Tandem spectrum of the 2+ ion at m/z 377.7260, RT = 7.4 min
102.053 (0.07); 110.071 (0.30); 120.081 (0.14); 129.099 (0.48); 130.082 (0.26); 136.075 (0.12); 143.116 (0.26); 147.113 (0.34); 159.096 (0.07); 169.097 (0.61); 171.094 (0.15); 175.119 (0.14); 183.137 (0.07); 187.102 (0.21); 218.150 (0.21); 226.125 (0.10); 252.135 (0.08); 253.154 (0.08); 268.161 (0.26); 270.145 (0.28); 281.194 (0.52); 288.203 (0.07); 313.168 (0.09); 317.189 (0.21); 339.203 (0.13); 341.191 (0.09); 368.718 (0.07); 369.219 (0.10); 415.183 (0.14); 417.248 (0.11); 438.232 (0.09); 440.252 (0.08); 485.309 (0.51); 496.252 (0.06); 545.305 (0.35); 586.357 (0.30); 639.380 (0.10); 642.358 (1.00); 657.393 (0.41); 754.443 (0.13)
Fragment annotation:
ion	m/z
b2	169.097
y5	485.309
y7	657.393
y1	147.113
y6	586.357
b3	270.145
y2	218.150
internal PAVA	339.203
p	754.443
y7-H2O	639.380
b5	438.232
b3-H2O	252.135
p-H2O 2+	368.718
Top candidate: PATPAVAK
Conf.: secure
Theoretical neutral mass: 753.4385 Da
Cleavages seen: 6 of 7
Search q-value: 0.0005
Precursor neutral mass: 753.437 Da
Stretches of unproven order: P4-A5

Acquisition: Digestion was done with trypsin.